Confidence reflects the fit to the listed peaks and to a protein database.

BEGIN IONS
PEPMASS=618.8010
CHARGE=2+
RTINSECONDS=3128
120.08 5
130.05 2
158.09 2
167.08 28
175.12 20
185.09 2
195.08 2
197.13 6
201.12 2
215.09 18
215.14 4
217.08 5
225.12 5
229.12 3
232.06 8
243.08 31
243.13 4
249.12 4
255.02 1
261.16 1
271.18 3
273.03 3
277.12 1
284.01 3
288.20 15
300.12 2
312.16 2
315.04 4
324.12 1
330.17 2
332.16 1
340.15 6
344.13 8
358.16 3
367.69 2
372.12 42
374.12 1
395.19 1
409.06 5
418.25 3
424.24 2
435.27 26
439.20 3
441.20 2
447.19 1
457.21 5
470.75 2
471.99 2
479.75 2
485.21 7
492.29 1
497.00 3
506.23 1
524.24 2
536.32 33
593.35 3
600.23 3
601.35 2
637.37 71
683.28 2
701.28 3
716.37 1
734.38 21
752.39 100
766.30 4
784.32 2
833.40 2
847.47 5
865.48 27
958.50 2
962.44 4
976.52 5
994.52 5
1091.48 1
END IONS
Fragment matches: 175.12 = y1 +R | 288.20 = y2 +L | 435.27 = y3 +F | 536.32 = y4 +T | 637.37 = y5 +T | 752.39 = y6 +D | 865.48 = y7 +L | 994.52 = y8 +E | 243.08 = b2 +[Gln->pyro-Glu]-QM | 372.12 = b3 +E | 485.21 = b4 +L | 600.23 = b5 +D | 701.28 = b6 +T | 158.09 = y1-NH3 | 271.18 = y2-NH3 | 418.25 = y3-NH3 | 734.38 = y6-H2O | 367.69 = y6-H2O^2 | 847.47 = y7-H2O | 424.24 = y7-H2O^2 | 976.52 = y8-H2O | 683.28 = b6-H2O | 784.32 = b7-H2O | 215.09 = a2 | 344.13 = a3 | 457.21 = a4 | 201.12 = int LD-CO | 215.14 = int EL-CO | 217.08 = int DT | 225.12 = int EL-H2O | 229.12 = int LD | 243.13 = int EL | 249.12 = int TF | 261.16 = int FL | 312.16 = int LDT-H2O | 330.17 = int LDT | 340.15 = int ELD-H2O | 358.16 = int ELD | 120.08 = immonium F
Peptide matches: {"[Gln->pyro-Glu]-QMELDTTFLR": 0.99}
Monoisotopic mass: 1235.5856 Da; Mass error: +1.5 ppm; Intensity explained: 82%; Protein: Phosphatidylinositol 4-phosphate 5-kinase-like protein 1 (PIP5KL1, Q5T9C9); Position in protein: 264-273; Order not shown by the fragments: Q1-M2

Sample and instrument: Organism(s): Homo sapiens. enzyme=trypsin. The fragmentation method was HCD.